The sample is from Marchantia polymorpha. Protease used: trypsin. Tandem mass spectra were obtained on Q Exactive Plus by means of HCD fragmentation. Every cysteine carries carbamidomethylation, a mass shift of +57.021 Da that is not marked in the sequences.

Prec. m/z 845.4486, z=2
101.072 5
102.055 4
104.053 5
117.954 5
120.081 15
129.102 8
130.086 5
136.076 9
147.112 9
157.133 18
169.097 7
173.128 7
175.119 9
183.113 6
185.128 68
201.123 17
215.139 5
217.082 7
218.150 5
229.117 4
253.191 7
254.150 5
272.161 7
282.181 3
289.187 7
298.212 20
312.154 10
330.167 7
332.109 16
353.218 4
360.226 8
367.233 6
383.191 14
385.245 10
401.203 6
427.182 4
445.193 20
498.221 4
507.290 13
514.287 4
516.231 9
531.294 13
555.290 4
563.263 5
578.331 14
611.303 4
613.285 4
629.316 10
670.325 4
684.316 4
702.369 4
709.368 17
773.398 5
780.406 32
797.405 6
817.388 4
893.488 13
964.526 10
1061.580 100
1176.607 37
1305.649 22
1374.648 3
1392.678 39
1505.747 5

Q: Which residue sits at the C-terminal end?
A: Lysine, written K.

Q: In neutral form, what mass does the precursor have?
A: Neutral mass: 1688.883 Da; formula: (m/z − 1.00728) × 2.

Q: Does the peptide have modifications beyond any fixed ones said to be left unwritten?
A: No, none.

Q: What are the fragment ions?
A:
immonium E	102.055
immonium M	104.053
immonium F	120.081
y1-H2O	129.102
y1-NH3	130.086
y1	147.112
a2	157.133
int(PA)	169.097
b2	185.128
y2-NH3	201.123
int(SE)	217.082
y2	218.150
y3-NH3	272.161
int(PAL)	282.181
y3	289.187
b3	298.212
int(LSE-H2O)	312.154
int(LSE)	330.167
int(SED)	332.109
int(PALA)	353.218
y4	360.226
b4-H2O	367.233
b4	385.245
int(ALSE)	401.203
int(LSED)	445.193
y5	507.290
b5	514.287
y11(2+)	531.294
y6	578.331
b6-H2O	611.303
b6	629.316
y7	709.368
y8	780.406
b8	797.405
y9	893.488
y10	964.526
y11	1061.580
y12	1176.607
y13	1305.649
y14	1392.678

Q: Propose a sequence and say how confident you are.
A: LALSEDPALAMAFAAAK
Probability: 99%

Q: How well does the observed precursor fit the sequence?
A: Error in ppm: +1.1 (calculated m/z 845.4476).

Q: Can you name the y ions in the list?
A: y1, y2, y3, y4, y5, y6, y7, y8, y9, y10, y11, y12, y13 and y14.